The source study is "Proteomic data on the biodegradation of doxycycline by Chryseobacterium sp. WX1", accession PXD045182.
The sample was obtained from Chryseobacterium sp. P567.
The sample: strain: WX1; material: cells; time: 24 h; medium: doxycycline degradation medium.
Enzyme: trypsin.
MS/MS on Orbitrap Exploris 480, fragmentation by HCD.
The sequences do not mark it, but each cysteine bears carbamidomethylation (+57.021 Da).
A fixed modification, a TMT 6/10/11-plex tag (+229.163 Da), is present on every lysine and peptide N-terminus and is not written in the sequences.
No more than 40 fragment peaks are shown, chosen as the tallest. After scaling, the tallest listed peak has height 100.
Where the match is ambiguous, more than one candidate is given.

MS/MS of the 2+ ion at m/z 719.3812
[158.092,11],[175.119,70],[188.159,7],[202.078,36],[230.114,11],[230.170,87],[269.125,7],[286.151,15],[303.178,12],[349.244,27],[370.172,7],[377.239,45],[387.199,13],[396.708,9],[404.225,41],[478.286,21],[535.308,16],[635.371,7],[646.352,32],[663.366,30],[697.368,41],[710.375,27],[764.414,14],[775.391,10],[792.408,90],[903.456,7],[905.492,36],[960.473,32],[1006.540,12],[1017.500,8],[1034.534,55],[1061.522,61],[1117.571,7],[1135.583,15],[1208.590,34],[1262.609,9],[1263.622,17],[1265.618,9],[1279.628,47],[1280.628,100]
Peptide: FTGQELETQR
Match probability: 0.99
Modifications: only the fixed ones; Calculated mass: 1436.7462 Da; Error: +1.1 ppm; Share of listed intensity explained: 72%; Bond coverage: 9 of 9; Source protein: Acetyl-coenzyme A carboxylase carboxyl transferase subunit alpha (accA, A0A411DHZ3); Location: 297-306; Order not shown by the fragments: none
Ion assignments: 158.092 (y1-NH3) | 175.119 (y1) | 230.114 (internal TQ) | 230.170 (whole tag) | 286.151 (y2-NH3) | 303.178 (y2) | 349.244 (a1) | 377.239 (b1) | 387.199 (y3-NH3) | 404.225 (y3) | 478.286 (b2) | 535.308 (b3) | 635.371 (a4) | 646.352 (y5) | 663.366 (b4) | 710.375 (parent-H2O²⁺) | 764.414 (a5) | 775.391 (y6) | 792.408 (b5) | 903.456 (y7) | 905.492 (b6) | 960.473 (y8) | 1006.540 (a7) | 1017.500 (b7-NH3) | 1034.534 (b7) | 1061.522 (y9) | 1117.571 (b8-H2O) | 1135.583 (b8)